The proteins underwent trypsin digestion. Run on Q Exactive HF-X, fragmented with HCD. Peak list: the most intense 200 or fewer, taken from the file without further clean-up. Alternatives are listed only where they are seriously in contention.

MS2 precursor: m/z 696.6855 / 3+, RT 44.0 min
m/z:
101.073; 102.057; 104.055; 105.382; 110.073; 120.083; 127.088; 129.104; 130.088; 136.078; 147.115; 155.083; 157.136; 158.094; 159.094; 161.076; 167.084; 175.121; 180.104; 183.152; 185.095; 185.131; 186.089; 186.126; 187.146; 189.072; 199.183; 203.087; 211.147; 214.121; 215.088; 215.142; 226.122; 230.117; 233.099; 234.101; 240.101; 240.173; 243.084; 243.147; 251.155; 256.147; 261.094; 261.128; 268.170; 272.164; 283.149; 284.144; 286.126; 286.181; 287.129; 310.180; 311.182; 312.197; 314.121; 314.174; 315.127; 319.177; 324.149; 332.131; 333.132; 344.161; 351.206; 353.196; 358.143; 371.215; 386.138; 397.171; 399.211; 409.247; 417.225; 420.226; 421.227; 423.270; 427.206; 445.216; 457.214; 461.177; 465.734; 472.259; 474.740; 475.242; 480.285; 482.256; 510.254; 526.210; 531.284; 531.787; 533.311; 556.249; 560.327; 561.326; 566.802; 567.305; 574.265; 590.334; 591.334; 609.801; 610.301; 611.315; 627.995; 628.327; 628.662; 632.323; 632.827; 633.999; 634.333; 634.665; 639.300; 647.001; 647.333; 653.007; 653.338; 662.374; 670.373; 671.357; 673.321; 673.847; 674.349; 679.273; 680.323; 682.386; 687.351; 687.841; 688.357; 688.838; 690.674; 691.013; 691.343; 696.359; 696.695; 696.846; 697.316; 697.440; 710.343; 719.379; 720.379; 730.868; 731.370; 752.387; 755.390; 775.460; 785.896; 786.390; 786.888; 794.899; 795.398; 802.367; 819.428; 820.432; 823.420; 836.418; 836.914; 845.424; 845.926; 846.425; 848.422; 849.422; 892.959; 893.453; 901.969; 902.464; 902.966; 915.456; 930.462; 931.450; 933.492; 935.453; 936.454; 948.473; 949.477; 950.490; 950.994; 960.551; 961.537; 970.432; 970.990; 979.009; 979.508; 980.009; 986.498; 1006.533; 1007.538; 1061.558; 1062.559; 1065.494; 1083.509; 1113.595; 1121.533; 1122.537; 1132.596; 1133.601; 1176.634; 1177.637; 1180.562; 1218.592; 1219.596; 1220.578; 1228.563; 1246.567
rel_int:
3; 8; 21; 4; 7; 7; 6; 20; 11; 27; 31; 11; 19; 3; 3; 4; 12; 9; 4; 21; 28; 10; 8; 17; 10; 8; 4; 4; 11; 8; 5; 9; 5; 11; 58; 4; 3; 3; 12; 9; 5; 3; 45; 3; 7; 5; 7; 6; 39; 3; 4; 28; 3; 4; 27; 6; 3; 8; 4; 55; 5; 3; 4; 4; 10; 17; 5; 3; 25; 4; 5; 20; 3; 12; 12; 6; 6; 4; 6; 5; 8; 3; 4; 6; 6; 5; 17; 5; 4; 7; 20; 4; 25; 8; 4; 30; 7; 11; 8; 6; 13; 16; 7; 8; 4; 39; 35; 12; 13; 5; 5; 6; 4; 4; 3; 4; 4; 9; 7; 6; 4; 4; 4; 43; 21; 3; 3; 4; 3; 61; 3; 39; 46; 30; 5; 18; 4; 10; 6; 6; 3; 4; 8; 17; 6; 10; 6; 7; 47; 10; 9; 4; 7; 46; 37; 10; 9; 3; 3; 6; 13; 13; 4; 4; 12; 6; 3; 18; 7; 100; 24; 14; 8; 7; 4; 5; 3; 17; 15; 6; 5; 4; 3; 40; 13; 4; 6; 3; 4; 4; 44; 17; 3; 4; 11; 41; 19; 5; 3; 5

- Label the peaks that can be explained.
  175.121 (y1 +R), 319.177 (y3 +GS), 420.226 (y4 +T), 533.311 (y5 +I), 590.334 (y6 +G), 719.379 (y7 +E), 848.422 (y8 +E), 935.453 (y9 +S), 1121.533 (y10 +W), 1218.592 (y11 +P), 609.801 (y11²⁺), 673.847 (y12²⁺ +K), 730.868 (y13²⁺ +N), 794.899 (y14²⁺ +Q), 845.424 (y15²⁺ +T), 901.969 (y16²⁺ +L), 633.999 (y17³⁺ +P), 979.009 (y18²⁺ +G), 653.007 (y18³⁺), 189.072 (b2 +MG), 286.126 (b3 +P), 399.211 (b4 +L), 158.094 (y1-NH3), 785.896 (y14-H2O²⁺), 786.390 (y14-NH3²⁺), 836.418 (y15-H2O²⁺), 836.914 (y15-NH3²⁺), 892.959 (y16-H2O²⁺), 893.453 (y16-NH3²⁺), 161.076 (a2), 371.215 (a4), 268.170 (internal GPL), 272.164 (internal GIT), 312.197 (internal PLT), 344.161 (internal TQN), 472.259 (internal TQNK), 101.073 (imm Q), 102.057 (imm E), 104.055 (imm M), 159.094 (imm W), 287.129 (b3 13C), 421.227 (y4 13C), 591.334 (y6 13C), 610.301 (y11²⁺ 13C), 634.333 (y17³⁺ 13C), 634.665 (y17³⁺ 13C2), 653.338 (y18³⁺ 13C), 674.349 (y12²⁺ 13C), 720.379 (y7 13C), 731.370 (y13²⁺ 13C), 786.888 (y14-NH3²⁺ 13C), 795.398 (y14²⁺ 13C), 845.926 (y15²⁺ 13C), 846.425 (y15²⁺ 13C2), 849.422 (y8 13C), 902.464 (y16²⁺ 13C), 902.966 (y16²⁺ 13C2), 936.454 (y9 13C), 979.508 (y18²⁺ 13C), 980.009 (y18²⁺ 13C2), 1122.537 (y10 13C), 1219.596 (y11 13C)

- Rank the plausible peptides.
  MGPLTQNKPWSEEGITGSR
Certainty: almost certain
Also possible: none